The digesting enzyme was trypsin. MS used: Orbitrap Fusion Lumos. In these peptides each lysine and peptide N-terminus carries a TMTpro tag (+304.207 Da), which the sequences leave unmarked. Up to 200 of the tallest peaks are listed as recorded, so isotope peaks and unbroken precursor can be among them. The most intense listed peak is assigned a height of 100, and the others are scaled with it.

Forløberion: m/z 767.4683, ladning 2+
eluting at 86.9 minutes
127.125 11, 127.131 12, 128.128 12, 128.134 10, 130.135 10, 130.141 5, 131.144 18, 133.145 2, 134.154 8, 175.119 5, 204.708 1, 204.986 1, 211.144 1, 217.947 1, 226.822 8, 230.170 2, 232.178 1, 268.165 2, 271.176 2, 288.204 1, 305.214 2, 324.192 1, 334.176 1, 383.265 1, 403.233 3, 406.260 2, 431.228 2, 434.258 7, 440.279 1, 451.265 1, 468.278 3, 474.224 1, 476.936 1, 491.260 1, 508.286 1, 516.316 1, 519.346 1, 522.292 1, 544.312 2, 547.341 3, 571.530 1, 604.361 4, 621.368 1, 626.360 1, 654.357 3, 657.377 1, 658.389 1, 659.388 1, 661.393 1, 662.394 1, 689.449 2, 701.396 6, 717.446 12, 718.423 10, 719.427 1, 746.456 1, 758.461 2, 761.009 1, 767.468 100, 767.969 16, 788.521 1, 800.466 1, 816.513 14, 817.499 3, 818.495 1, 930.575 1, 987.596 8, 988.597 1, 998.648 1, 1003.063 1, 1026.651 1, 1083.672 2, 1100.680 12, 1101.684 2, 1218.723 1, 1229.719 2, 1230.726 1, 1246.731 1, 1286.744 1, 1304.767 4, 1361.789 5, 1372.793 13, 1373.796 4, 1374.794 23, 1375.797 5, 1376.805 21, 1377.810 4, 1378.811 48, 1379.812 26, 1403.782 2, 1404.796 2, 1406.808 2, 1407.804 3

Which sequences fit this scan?
ELGLVPLGYLR, high

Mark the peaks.
127.125 (reporter), 127.131 (reporter), 128.128 (reporter), 128.134 (reporter), 130.135 (reporter), 130.141 (reporter), 131.144 (reporter), 133.145 (reporter), 134.154 (reporter), 175.119 (y1), 268.165 (PLG internal), 271.176 (y2-NH3), 288.204 (y2), 305.214 (intact tag), 334.176 (LGY internal), 383.265 (LGLV internal), 406.260 (a1), 431.228 (PLGY internal), 434.258 (b1), 451.265 (y3), 491.260 (y4-NH3), 508.286 (y4), 519.346 (a2), 544.312 (PLGYL internal), 547.341 (b2), 604.361 (b3), 621.368 (y5), 689.449 (a4), 701.396 (y6-NH3), 717.446 (b4), 718.423 (y6), 719.427 (y6 iso1), 758.461 (p-H2O++), 767.468 (p++), 767.969 (p++ iso1), 788.521 (a5), 800.466 (y7-NH3), 816.513 (b5), 817.499 (y7), 930.575 (y8), 987.596 (y9), 988.597 (y9 iso1), 1026.651 (b7), 1083.672 (b8), 1100.680 (y10), 1101.684 (y10 iso1), 1246.731 (b9)

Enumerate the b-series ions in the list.
b1, b2, b3, b4, b5, b7, b8 and b9.

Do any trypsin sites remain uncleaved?
Zero.

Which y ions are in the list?
y1, y2, y3, y4, y5, y6, y7, y8, y9 and y10.

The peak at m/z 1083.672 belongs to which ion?
The signal at m/z 1083.672 corresponds to b8, namely the first 8 residues (ELGLVPLG), charge 1+.